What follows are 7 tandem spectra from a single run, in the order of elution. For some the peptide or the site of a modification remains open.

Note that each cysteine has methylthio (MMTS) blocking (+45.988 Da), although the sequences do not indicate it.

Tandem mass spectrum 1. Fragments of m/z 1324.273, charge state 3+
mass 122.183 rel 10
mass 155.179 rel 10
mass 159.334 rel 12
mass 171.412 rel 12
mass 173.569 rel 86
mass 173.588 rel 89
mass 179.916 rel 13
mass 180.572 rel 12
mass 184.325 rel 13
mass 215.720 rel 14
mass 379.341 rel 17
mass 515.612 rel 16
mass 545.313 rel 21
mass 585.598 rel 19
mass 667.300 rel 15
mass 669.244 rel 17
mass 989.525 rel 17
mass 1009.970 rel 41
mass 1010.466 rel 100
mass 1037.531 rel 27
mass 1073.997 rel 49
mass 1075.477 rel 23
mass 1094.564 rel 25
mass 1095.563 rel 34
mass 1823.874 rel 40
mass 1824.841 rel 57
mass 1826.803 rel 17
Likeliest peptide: RLEHSEWESARTPIMGACGSQ(+0.98)EQALLIDLPGHSCR
ID confidence: 0.20
Other contenders: RLEHSEWESARTPIMGACGSQEQ(+0.98)ALLIDLPGHSCR (prob. 0.20); RLEHSEWESARTPIMGACGSQEQALLIDLPGHSCR at M+1 (prob. 0.05); other (prob. 0.55)
Peaks accounted for for the first candidate:
- 1823.874: b(15)+

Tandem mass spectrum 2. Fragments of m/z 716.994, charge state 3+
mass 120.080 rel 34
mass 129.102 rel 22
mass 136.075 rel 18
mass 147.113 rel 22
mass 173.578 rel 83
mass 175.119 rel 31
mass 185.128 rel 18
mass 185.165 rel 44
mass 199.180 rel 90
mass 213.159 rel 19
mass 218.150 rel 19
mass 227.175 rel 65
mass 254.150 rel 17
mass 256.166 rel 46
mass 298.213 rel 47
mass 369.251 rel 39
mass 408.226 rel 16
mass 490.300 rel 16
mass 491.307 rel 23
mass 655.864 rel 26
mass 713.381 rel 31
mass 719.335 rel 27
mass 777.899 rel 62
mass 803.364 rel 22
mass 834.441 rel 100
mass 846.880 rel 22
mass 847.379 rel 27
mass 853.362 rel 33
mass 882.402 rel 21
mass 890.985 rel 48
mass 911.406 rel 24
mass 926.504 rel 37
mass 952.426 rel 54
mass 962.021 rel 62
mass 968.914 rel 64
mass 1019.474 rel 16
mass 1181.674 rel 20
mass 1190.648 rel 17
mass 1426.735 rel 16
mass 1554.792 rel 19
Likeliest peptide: LVDESPENLTFYSENVDR with a sodium ion in place of a proton (+21.982 Da); the site is not settled
ID confidence: 0.40
Other contenders: other (prob. 0.60)
Peaks accounted for:
- 968.914: y(16)++
- 185.165: a(2)+
- 120.080: imm. F
- 175.119: y(1)+
- 719.335: y(6)+
- 847.379: y(14)++ M+1
- 911.406: y(15)++
- 846.880: y(14)++
- 803.364: y(13)++
- 882.402: y(7)+
- 213.159: b(2)+
- 136.075: imm. Y
- 1019.474: b(9)+

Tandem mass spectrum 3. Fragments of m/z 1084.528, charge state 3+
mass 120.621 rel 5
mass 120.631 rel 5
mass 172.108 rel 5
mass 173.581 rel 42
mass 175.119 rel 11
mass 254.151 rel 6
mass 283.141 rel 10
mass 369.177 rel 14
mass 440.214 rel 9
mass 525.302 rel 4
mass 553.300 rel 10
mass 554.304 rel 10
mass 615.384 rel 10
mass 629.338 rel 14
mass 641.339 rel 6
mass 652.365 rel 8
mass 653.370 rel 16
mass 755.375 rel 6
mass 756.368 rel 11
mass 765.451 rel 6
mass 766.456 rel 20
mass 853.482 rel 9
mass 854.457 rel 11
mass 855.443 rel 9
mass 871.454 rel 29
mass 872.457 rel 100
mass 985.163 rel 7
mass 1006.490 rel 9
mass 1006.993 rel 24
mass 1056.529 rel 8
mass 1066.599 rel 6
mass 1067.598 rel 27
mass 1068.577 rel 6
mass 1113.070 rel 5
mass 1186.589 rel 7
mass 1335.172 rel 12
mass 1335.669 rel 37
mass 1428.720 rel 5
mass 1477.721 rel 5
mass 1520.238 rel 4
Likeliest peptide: DPSPGQPSNFIVPFQEQAWQ(+0.98)RPDGQPATR
ID confidence: 0.40
Other contenders: DPSPGQPSNFIVPFQEQ(+0.98)AWQRPDGQPATR (prob. 0.35); DPSPGQPSNFIVPFQ(+0.98)EQAWQRPDGQPATR (prob. 0.05); other (prob. 0.20)
Protein match: Basement membrane-specific heparan sulfate proteoglycan core protein (Hspg2, Q05793)
Taxon: Mus musculus
Peaks accounted for for the first candidate:
- 1335.669: y(23)++
- 1006.993: y(17)++
- 629.338: y(6)+
- 756.368: y(13)++
- 175.119: y(1)+
- 554.304: y(5)-H2O+
- 283.141: int PGQ
- 1056.529: y(18)++
- 1186.589: y(20)++
- 1113.070: y(19)++
- 1520.238: y(27)++

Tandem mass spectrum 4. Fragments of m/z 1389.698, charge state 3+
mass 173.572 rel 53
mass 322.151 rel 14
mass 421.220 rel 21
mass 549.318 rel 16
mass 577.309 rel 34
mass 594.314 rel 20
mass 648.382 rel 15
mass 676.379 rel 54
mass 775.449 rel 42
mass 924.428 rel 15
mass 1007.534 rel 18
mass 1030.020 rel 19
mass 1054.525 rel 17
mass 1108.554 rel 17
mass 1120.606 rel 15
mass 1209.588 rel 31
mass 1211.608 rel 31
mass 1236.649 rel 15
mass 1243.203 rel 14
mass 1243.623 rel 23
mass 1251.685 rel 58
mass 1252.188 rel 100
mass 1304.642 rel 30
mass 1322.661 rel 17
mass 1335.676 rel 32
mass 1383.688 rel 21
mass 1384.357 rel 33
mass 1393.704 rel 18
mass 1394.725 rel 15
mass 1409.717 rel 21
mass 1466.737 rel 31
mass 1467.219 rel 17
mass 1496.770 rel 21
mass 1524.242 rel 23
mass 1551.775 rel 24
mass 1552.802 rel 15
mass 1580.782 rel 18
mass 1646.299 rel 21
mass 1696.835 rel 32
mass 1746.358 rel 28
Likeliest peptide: AALPSHVVTMLDNFPTN(+0.98)LHPMSQLSAAITALNSESNFAR
ID confidence: 0.50
Other contenders: AALPSHVVTMLDN(+0.98)FPTNLHPMSQLSAAITALNSESNFAR (prob. 0.15); AALPSHVVTMLDNFPTNLHPMSQ(+0.98)LSAAITALNSESNFAR (prob. 0.10); other (prob. 0.25)
Peaks accounted for for the first candidate:
- 676.379: b(7)+
- 775.449: b(8)+
- 577.309: b(6)+
- 1696.835: y(31)++
- 1466.737: y(27)++
- 1209.588: y(11)+
- 1304.642: y(12)-H2O+
- 1746.358: y(32)++
- 1551.775: y(15)+
- 1524.242: y(28)++
- 1646.299: y(30)++
- 421.220: int PSHV
- 1496.770: b(14)+
- 1409.717: y(26)++
- 1383.688: prec-H2O+++
- 1393.704: y(13)+
- 1580.782: y(29)++
- 1007.534: b(10)+
- 1322.661: y(12)+
- 1054.525: y(20)++
- 1108.554: y(10)+
- 549.318: a(6)+
- 924.428: y(8)+
- 648.382: a(7)+
- 1120.606: b(11)+
- 322.151: int PSH

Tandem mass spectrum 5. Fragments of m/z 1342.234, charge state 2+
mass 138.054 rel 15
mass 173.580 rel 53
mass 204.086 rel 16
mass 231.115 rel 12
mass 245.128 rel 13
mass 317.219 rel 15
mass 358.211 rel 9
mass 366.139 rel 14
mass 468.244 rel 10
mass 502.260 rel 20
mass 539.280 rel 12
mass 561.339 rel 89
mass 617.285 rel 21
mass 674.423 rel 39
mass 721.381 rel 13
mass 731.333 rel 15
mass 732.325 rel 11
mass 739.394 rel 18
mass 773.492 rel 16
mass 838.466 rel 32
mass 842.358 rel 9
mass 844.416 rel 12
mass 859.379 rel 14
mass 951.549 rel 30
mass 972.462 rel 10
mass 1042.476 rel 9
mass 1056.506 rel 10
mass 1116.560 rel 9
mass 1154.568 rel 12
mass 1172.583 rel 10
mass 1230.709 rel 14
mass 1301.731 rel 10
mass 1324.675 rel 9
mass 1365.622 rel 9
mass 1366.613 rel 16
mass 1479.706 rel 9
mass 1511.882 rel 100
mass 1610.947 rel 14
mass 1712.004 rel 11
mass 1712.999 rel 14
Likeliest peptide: LSSNGN(+0.98)GIDLTVPLAGEASLVLPFIGK
ID confidence: 0.45
Other contenders: LSSN(+0.98)GNGIDLTVPLAGEASLVLPFIGK (prob. 0.40); other (prob. 0.15)
Protein match: BPI fold-containing family A member 2 (Bpifa2, P07743)
Taxon: Mus musculus
Peaks accounted for for the first candidate:
- 1511.882: y(15)+
- 561.339: y(5)+
- 674.423: y(6)+
- 773.492: y(7)+
- 317.219: y(3)+
- 1230.709: y(12)+
- 1712.999: y(17)+ M+1
- 1610.947: y(16)+
- 859.379: b(9)+
- 245.128: int PF
- 1154.568: b(12)-H2O+
- 539.280: int PLAGEA
- 1712.004: y(17)+
- 972.462: b(10)+
- 1172.583: b(12)+
- 468.244: int PLAGE
- 358.211: int LPF
- 842.358: b(9)-NH3+

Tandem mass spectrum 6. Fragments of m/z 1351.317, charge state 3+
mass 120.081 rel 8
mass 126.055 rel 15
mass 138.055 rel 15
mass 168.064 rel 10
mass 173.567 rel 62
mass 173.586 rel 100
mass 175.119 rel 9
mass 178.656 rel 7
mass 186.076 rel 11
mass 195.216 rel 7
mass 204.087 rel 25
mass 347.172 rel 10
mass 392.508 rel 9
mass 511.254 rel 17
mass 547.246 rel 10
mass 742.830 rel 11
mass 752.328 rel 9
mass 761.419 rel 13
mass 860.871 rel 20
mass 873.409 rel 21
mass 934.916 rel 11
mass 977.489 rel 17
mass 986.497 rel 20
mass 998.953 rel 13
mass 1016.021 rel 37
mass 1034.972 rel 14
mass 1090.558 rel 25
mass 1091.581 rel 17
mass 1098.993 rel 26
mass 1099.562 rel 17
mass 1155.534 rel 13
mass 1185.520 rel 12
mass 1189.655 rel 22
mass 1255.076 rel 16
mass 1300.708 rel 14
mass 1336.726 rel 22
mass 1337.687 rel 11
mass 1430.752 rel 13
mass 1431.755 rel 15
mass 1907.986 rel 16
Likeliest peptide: PEEVHHGEEEVETFAFQ(+0.98)AEIAQLMSLIINTFYSNK
ID confidence: 0.40
Other contenders: other (prob. 0.60)
Peaks accounted for:
- 1098.993: b(19)++
- 873.409: y(7)+
- 986.497: y(8)+
- 860.871: b(15)++
- 1099.562: y(9)+
- 511.254: y(4)+
- 1255.076: b(22)++
- 1431.755: y(12)+ M+1
- 1155.534: b(20)++
- 998.953: b(17)++
- 1430.752: y(12)+
- 742.830: b(13)-H2O++
- 120.081: imm. F

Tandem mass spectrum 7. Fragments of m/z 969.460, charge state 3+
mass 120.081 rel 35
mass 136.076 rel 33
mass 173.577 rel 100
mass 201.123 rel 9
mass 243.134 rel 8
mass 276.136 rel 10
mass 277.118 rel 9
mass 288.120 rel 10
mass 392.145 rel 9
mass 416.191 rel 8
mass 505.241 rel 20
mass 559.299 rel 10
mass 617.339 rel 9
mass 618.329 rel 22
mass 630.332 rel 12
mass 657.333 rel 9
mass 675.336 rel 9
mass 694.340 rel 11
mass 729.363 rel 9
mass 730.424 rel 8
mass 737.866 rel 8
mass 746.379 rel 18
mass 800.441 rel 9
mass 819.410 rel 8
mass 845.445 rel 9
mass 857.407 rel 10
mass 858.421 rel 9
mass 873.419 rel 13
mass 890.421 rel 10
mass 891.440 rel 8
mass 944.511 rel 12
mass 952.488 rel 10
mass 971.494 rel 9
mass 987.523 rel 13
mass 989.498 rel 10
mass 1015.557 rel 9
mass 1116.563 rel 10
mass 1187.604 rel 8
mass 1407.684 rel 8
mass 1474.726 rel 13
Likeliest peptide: FQSAAIGALQEASEAYLVGLFEDTNLC
ID confidence: 0.90
Other contenders: none found
Matched intensity: 42%
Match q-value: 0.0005
Peaks accounted for:
- 120.081: imm. F
- 136.076: imm. Y
- 618.329: b(6)+
- 505.241: b(5)+
- 746.379: b(8)+
- 987.523: b(10)+
- 1474.726: b(15)+
- 1116.563: b(11)+
- 288.120: int EAS
- 276.136: b(2)+
- 729.363: b(8)-NH3+
- 657.333: b(7)-H2O+
- 392.145: int FED
- 675.336: b(7)+
- 416.191: b(4)-H2O+
- 1187.604: b(12)+

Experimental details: The specimen is from Mus musculus. Experimental condition: material: lacrimal gland; strain: NOR/LtJ (NOD-derived); health: Sjögren's disease model (dry eye); time: 38 weeks of age; extract: urea lysate, S-Trap tryptic digest. The digestion used trypsin. Mass spectrometer: Orbitrap Fusion ETD. Fragmentation method: HCD.